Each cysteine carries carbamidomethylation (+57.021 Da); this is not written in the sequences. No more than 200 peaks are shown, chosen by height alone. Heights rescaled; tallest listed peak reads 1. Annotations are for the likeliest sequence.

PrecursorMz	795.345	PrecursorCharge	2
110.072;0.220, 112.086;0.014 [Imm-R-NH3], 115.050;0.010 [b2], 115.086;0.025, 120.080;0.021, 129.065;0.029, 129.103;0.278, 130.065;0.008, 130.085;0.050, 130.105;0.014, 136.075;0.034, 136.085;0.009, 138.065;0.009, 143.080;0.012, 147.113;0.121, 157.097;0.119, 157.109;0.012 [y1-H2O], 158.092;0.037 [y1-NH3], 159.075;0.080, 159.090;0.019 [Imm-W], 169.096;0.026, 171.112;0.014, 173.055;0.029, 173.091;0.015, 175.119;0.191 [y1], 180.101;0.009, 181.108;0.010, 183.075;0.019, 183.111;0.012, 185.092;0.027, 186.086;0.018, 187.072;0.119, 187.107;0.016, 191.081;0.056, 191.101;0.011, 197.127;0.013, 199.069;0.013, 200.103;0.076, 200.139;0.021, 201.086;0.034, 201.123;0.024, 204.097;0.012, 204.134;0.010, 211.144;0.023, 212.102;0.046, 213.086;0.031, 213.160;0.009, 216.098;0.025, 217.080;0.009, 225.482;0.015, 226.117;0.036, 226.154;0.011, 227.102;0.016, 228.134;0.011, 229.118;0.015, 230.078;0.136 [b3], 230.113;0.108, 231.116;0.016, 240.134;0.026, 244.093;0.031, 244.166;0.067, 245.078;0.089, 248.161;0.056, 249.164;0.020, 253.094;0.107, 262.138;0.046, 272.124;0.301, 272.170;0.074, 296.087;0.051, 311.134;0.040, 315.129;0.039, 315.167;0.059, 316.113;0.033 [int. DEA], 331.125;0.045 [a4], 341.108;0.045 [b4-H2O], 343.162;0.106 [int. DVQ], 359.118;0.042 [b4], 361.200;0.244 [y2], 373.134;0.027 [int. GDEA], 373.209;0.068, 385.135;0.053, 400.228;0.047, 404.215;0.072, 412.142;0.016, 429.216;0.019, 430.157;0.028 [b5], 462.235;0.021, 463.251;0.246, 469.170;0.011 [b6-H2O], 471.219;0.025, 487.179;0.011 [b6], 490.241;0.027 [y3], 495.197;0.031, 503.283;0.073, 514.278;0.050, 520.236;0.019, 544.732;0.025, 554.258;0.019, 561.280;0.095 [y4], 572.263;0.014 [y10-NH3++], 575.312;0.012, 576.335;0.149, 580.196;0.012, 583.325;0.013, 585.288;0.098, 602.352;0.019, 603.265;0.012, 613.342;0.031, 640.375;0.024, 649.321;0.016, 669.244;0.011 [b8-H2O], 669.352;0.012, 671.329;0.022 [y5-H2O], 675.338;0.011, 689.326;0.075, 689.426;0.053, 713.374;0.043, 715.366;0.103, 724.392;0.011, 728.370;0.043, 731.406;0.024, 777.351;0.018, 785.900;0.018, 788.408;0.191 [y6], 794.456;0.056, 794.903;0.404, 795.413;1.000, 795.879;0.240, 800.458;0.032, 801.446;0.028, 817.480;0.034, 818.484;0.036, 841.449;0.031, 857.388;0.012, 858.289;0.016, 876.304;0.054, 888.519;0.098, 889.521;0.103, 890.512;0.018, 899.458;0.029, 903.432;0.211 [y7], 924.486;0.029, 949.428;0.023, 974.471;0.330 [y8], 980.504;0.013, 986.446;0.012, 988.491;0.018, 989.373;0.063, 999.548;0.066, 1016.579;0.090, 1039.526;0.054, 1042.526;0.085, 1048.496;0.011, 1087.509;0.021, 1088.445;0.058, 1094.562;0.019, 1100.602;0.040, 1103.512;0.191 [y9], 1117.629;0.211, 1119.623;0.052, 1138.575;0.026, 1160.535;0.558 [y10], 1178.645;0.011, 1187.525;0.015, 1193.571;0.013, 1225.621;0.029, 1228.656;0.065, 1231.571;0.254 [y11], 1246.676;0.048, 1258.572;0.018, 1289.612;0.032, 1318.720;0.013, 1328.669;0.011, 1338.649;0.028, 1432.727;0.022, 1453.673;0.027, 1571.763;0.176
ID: GGDEAGEADVQAEWR (0.99)
Modifications: none
Formula: C65H96N20O27
Calculated mass: 1588.6754 Da
Share of listed intensity explained: 26%
Bond coverage: 12 of 14
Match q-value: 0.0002
Protein match: Uncharacterized protein (SRIMR7_31250, A0ABY3ZDW8)

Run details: Species: Streptomyces rimosus subsp. rimosus. The protease used was trypsin. Tandem mass spectra were obtained on Q Exactive HF. Fragment m/z values are singly charged equivalents where a charge could be assigned, and as recorded otherwise.